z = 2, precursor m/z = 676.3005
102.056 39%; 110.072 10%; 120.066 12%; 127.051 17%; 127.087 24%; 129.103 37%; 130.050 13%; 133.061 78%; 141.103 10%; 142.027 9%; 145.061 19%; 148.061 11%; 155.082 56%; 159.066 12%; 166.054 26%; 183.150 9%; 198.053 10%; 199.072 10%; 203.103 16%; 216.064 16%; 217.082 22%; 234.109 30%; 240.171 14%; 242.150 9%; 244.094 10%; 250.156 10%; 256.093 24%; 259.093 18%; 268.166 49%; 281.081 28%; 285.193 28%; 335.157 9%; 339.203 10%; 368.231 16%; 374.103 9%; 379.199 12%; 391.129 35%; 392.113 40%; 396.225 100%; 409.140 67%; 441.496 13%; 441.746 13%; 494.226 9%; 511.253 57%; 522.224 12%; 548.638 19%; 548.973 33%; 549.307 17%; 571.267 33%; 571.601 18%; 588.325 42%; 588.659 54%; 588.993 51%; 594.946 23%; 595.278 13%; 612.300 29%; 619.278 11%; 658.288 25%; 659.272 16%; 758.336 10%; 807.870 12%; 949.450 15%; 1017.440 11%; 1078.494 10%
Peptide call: GSEEDEKLETTN [0.99]
PTMs: none; Elemental formula: C53H86N14O27; Calculated monoisotopic mass: 1350.5787 Da; Precursor error: +5.7 ppm; Explained intensity: 18%; Bonds covered: 6 of 11; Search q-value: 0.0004; From protein: Transmembrane protein 65 (Tmem65, Q4VAE3); Position in protein: 223-234; Residues the ladder does not order: G1-S2, D5-E9
Peak assignments: 133.061: y1 | 102.056: immonium E | 234.109: y2 | 256.093: b3-H2O | 217.082: y2-NH3 | 145.061: b2 | 127.051: b2-H2O | 949.450: y8 | 1017.440: b9 | 1078.494: y9 | 335.157: y3

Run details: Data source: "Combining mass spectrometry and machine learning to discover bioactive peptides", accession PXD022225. Sample organism: Mus musculus. Sample details: material: brain; strain: C57BL/KS; genotype: Lepr db/+; health: lean control; time: age 15 weeks. Data were acquired on peptides that had not been treated with a protease. Which fragmentation method? HCD.